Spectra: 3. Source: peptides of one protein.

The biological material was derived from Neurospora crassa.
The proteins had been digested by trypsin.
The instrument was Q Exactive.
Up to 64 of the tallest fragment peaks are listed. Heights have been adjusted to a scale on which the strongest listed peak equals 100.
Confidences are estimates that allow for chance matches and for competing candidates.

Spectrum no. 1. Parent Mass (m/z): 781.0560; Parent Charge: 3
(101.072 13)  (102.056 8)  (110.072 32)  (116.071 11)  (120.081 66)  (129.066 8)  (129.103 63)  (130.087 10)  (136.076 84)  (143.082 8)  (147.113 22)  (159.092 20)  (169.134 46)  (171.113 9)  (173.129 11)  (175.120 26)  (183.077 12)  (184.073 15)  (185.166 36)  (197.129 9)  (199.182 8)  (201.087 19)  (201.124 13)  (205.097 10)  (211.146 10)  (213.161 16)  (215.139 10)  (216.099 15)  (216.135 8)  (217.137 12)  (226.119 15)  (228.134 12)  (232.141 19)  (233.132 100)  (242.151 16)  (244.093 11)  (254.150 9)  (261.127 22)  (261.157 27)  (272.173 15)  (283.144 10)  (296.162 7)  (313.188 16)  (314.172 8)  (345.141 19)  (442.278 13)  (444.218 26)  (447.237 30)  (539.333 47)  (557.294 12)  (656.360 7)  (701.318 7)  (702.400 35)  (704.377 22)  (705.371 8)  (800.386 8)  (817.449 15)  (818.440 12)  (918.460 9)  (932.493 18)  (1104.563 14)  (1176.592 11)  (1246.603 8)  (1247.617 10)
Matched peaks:
imm Q 101.072
imm E 102.056
imm F 120.081
y1-H2O 129.103
y1-NH3 130.087
imm Y 136.076
y1 147.113
imm W 159.092
a2 185.166
b2 213.161
y2 261.157
internal TNE 345.141
y3 447.237
b5 557.294
b6 656.360
y6 704.377
y7 817.449
y8 932.493
y11 1247.617
Proposed peptide: IVTNEVQFYNSNDLGTVWNK
Probability correct: 0.99

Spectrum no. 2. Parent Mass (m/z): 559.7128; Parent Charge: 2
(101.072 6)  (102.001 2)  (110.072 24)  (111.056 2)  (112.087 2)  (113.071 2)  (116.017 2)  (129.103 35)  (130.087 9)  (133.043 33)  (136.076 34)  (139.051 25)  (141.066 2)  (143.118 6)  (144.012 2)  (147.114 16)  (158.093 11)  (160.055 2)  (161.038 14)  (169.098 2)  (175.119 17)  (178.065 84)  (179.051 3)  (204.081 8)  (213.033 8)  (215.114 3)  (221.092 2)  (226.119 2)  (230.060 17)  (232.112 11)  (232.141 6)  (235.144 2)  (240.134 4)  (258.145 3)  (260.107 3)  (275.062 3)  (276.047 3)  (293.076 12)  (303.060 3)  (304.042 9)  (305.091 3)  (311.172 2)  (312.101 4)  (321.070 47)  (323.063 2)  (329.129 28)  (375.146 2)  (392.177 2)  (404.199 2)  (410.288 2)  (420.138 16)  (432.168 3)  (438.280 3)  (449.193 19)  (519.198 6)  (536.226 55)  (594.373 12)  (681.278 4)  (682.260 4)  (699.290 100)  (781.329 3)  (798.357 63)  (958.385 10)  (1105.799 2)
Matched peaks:
imm R-NH3 112.087
a1 133.043
imm Y 136.076
y1-NH3 158.093
y1 175.119
y2-NH3 215.114
y2 232.141
y5-NH3++ 260.107
a2 293.076
b2-H2O 303.060
internal SGC[Carbamidomethyl] 305.091
b2 321.070
y3-NH3 375.146
y3 392.177
b3 420.138
y4-NH3 432.168
y4 449.193
y5-NH3 519.198
y5 536.226
y6-H2O 681.278
y6-NH3 682.260
y6 699.290
y7-NH3 781.329
y7 798.357
y8 958.385
Proposed peptide: C[Carbamidomethyl]C[Carbamidomethyl]VYSGC[Carbamidomethyl]GR
Probability correct: 0.99

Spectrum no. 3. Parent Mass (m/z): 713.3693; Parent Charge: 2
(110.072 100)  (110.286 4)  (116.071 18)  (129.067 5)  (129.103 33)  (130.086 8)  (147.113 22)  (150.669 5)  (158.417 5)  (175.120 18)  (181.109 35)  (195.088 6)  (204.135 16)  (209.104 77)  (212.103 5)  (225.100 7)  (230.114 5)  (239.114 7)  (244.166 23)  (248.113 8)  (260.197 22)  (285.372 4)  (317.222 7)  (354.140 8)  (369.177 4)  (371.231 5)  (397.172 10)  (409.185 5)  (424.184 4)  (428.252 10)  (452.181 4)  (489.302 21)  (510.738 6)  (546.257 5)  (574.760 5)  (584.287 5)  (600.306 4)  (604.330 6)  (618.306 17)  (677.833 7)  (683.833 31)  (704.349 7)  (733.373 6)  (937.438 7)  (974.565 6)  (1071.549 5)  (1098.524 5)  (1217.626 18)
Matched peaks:
imm H 110.072
internal AG 129.067
y1-H2O 129.103
y1-NH3 130.086
y1 147.113
a2 181.109
b2 209.104
internal TQ-H2O 212.103
internal TQ 230.114
b3-H2O 248.113
y2 260.197
y3-NH3 371.231
internal GEKL 428.252
y4 489.302
b10-H2O++ 510.738
y5 604.330
y6 733.373
b9 937.438
y11 1217.626
Proposed peptide: HAGGEKLEDTQLK
Probability correct: 0.99

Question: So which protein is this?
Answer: Eukaryotic translation initiation factor 2A (NCU06099, Q7S5I8).

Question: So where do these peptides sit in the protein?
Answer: CCVYSGCGR (39-47), IVTNEVQFYNSNDLGTVWNK (149-168), HAGGEKLEDTQLK (644-656).

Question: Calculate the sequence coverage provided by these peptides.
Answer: They cover 42 of 676 residues (6%).